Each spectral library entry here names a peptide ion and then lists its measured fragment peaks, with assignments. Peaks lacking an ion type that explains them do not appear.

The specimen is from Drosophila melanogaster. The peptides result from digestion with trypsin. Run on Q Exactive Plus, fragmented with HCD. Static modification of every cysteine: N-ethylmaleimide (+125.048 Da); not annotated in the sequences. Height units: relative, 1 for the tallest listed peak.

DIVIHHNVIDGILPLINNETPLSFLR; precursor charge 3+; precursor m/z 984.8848
- 607.320 (1.00) b11 2+,
- 1513.838 (0.89) y13,
- 1439.801 (0.69) b13,
- 757.422 (0.59) y13 2+,
- 1190.617 (0.56) y10,
- 663.862 (0.51) b12 2+,
- 720.404 (0.39) b13 2+,
- 1326.717 (0.37) b12,
- 732.440 (0.34) y6,
- 1303.701 (0.24) y11,
- 833.488 (0.23) y7,
- 1076.574 (0.21) y9,
- 211.144 (0.19) int LP,
- 962.530 (0.15) y8,
- 1496.813 (0.15) y13-NH3,
- 1213.632 (0.14) b11,
- 813.965 (0.14) y14 2+,
- 768.930 (0.13) b14 2+,
- 1156.611 (0.12) b10,
- 748.911 (0.11) y13-NH3 2+,
- 928.499 (0.11) b8,
- 324.228 (0.10) int ILP,
- 578.810 (0.10) b10 2+,
- 825.471 (0.10) b15 2+,
- 464.754 (0.09) b8 2+,
- 1041.585 (0.08) b9,
- 522.303 (0.07) y4,
- 1416.786 (0.07) y12,
- 1626.923 (0.07) y14,
- 438.271 (0.07) int PLIN,
- 1173.589 (0.07) y10-NH3,
- 521.296 (0.05) b9 2+,
- 435.272 (0.05) y3,
- 882.013 (0.05) b16 2+,
- 1298.728 (0.04) a12,
- 681.357 (0.04) int PLINNE,
- 805.454 (0.04) y14-NH3 2+,
- 715.388 (0.04) b6,
- 1060.577 (0.04) b19 2+,
- 286.139 (0.04) int IDG,
- 288.203 (0.04) y2,
- 1286.671 (0.03) y11-NH3,
- 1649.937 (0.03) b15,
- 552.316 (0.03) int PLINN,
- 829.433 (0.03) b7,
- 229.118 (0.03) b2,
- 1111.104 (0.03) b20 2+,
- 711.398 (0.03) b13-H2O 2+,
- 328.186 (0.03) b3,
- 578.331 (0.03) b5,
- 1102.597 (0.03) b20-NH3 2+
Reliability: firm

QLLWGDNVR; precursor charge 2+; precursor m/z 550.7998
- 86.097 (1.00) L/I immonium,
- 175.119 (0.42) y1,
- 560.279 (0.31) y5,
- 746.358 (0.30) y6,
- 541.791 (0.28) prec-H2O 2+,
- 242.150 (0.26) b2,
- 859.442 (0.25) y7,
- 214.155 (0.22) a2,
- 159.092 (0.21) W immonium,
- 224.139 (0.14) b2-H2O,
- 101.071 (0.14) a1,
- 355.234 (0.10) b3,
- 84.045 (0.08) Q-NH3 immonium,
- 365.169 (0.07) y6-NH3 2+,
- 337.222 (0.07) b3-H2O,
- 87.056 (0.06) N immonium,
- 388.230 (0.05) y3,
- 158.092 (0.05) y1-NH3
Reliability: firm

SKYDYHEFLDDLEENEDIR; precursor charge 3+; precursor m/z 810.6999
- 904.402 (1.00) y7,
- 288.203 (0.89) y2,
- 775.359 (0.82) y6,
- 707.302 (0.80) b11 2+,
- 1108.476 (0.58) y17 2+ 13C,
- 646.316 (0.45) y5,
- 1247.538 (0.43) y10,
- 1107.980 (0.36) y17 2+,
- 763.845 (0.34) b12 2+,
- 1017.487 (0.30) y8,
- 216.135 (0.29) b2,
- 649.789 (0.29) b10 2+,
- 175.119 (0.29) y1,
- 1132.512 (0.26) y9,
- 828.367 (0.24) b13 2+,
- 1360.624 (0.20) y11,
- 592.276 (0.18) b9 2+,
- 1413.596 (0.18) b11,
- 794.350 (0.17) b6,
- 535.733 (0.17) b8 2+,
- 892.891 (0.16) b14 2+,
- 403.230 (0.15) y3,
- 1071.941 (0.15) b17 2+,
- 886.390 (0.15) y7-H2O,
- 923.388 (0.15) b7,
- 462.199 (0.14) b7 2+,
- 1070.457 (0.12) b8,
- 1526.684 (0.12) b12,
- 494.227 (0.12) b4,
- 968.930 (0.12) y15 2+,
- 1507.699 (0.11) y12
Reliability: firm